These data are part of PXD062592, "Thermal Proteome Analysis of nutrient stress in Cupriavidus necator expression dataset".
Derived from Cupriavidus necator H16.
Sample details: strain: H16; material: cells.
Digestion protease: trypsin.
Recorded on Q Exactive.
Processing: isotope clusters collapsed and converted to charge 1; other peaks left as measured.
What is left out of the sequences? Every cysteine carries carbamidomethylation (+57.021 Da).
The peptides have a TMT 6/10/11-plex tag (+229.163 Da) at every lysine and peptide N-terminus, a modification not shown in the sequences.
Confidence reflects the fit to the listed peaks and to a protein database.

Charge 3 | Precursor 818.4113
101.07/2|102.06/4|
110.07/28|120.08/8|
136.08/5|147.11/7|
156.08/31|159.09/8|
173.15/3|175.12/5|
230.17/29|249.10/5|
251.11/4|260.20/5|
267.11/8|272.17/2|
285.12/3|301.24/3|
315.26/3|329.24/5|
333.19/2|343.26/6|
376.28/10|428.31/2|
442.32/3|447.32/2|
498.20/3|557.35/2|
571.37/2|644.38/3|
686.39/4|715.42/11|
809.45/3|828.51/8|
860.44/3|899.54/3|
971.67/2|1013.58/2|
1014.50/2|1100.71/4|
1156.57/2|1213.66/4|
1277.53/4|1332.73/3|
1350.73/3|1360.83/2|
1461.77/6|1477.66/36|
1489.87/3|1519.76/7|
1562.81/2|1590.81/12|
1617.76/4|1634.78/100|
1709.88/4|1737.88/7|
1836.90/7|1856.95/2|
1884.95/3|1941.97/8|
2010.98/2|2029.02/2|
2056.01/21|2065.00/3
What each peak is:
156.08	y1 +H
285.12	y2 +E
343.26	b1 +I
442.32	b2 +V
571.37	b3 +E
686.39	b4 +D
1332.73	b7 +CEK
1461.77	b8 +E
1590.81	b9 +E
1737.88	b10 +F
1884.95	b11 +F
1941.97	b12 +G
2056.01	b13 +N
267.11	y2-H2O
860.44	b10-H2O^2+
315.26	a1
1562.81	a9
1709.88	a10
1856.95	a11
102.06	Imm-E
110.07	Imm-H
120.08	Imm-F
230.17	intact tag
Match: IVEDCEKEEFFGNIEH (strong, 90%)
Mods: only the fixed ones
Elemental formula: C103[13C]8H167N23[15N]2O35S
Theoretical neutral mass: 2452.1986 Da
Precursor mass error: +5.5 ppm
Protein match: ABC-type transporter, ATPase component: PAAT family (H16_A0475, Q0KEE6)
Location: 214-229
Species: Cupriavidus necator
Specificity: one end was not made by the enzyme